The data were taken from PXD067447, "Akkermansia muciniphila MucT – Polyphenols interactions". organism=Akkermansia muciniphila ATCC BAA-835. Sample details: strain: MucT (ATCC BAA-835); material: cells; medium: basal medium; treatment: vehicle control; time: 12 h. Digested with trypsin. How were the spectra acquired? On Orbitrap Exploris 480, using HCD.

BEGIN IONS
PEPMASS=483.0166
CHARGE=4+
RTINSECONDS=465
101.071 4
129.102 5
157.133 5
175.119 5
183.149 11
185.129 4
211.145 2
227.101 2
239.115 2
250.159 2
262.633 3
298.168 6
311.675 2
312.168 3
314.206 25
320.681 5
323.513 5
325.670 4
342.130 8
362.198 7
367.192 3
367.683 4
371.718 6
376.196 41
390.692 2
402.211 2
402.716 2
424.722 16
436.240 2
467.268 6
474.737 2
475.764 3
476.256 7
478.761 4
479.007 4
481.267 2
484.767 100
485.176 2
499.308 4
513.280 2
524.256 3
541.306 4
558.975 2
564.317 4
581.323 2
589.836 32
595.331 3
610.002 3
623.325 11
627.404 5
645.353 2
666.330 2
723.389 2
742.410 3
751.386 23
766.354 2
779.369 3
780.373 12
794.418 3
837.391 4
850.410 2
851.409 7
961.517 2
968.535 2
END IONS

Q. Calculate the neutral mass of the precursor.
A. By the relation M = (m/z − 1.00728) × 4, M is 1928.037 Da.

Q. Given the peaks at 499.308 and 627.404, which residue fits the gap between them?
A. Measured gap 128.096 versus residue mass 128.095: a match to lysine (K).

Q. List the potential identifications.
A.
- THREVQPIPEDKPARR	confident

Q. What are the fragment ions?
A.
* 101.071 = imm. Q
* 175.119 = y1
* 183.149 = PI-CO internal
* 211.145 = PI internal
* 227.101 = PE internal
* 239.115 = b2
* 250.159 = y4 2+
* 262.633 = b4 2+
* 312.168 = b5 2+
* 314.206 = y5 2+
* 323.513 = y8 3+
* 342.130 = PED internal
* 367.192 = b6-H2O 2+
* 367.683 = b6-NH3 2+
* 371.718 = y6 2+
* 376.196 = b6 2+
* 424.722 = b7 2+
* 436.240 = y7 2+
* 475.764 = y8-H2O 2+
* 476.256 = y8-NH3 2+
* 478.761 = prec-NH3 4+
* 481.267 = b8 2+
* 484.767 = y8 2+
* 499.308 = y4
* 513.280 = REVQ internal
* 524.256 = b4
* 541.306 = y9 2+
* 564.317 = y14 3+
* 581.323 = y10-NH3 2+
* 589.836 = y10 2+
* 595.331 = a5
* 610.002 = y15 3+
* 623.325 = b5
* 627.404 = y5
* 645.353 = y11-NH3 2+
* 723.389 = a6
* 751.386 = b6
* 961.517 = b8
* 968.535 = y8

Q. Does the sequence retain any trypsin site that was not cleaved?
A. Yes, 2: after R3 and R15.

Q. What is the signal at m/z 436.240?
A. At m/z 436.240: y7 2+, corresponding to the last 7 residues (EDKPARR), charge 2+.